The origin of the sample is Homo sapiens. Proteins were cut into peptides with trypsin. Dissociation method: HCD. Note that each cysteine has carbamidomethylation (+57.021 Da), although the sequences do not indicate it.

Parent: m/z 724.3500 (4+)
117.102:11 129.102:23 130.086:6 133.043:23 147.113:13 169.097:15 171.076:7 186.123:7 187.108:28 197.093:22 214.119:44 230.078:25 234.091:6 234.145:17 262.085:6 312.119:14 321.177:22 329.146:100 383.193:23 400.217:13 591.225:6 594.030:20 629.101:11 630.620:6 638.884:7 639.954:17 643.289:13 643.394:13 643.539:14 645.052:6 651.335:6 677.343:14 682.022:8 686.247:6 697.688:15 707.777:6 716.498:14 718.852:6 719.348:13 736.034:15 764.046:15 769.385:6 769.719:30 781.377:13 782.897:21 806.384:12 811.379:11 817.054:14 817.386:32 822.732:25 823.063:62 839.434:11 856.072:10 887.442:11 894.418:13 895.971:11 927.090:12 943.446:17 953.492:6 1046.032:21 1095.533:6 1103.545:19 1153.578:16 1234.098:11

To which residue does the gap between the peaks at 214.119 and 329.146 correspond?
Observed 115.027, residue mass 115.027, matched to aspartate (D).

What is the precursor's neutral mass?
Using (m/z − 1.00728) × 4, the mass is 2893.371 Da.

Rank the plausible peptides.
VNDVCTN[Deamidated]GQDLIKKNNHHEENISSK [high, 95%]

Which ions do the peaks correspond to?
y1-H2O (129.102); y1-NH3 (130.086); imm C(cam) (133.043); y1 (147.113); a2 (186.123); b2-NH3 (197.093); b2 (214.119); int(ND) (230.078); int(CT-CO) (234.091); y2 (234.145); int(CT) (262.085); b3-NH3 (312.119); y3 (321.177); b3 (329.146); y6 (677.343); y18^3 (697.688); y12^2 (718.852); y19^3 (736.034); y20^3 (769.719); y13^2 (782.897); y7 (806.384); y21^3 (823.063); y14^2 (839.434); y22^3 (856.072); y23^3 (894.418); y15^2 (895.971); y8 (943.446); y16^2 (953.492); y18^2 (1046.032); y19^2 (1103.545); y21^2 (1234.098)

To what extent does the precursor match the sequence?
Using the theoretical m/z of 724.3479, one obtains an error of +2.9 ppm.

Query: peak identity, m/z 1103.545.
m/z 1103.545 is identified as y19^2, representing the last 19 residues (NGQDLIKKNNHHEENISSK), charge 2+.

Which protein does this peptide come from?
Spectrin alpha chain, non-erythrocytic 1 (SPTAN1, Q13813), residues 1926 to 1950.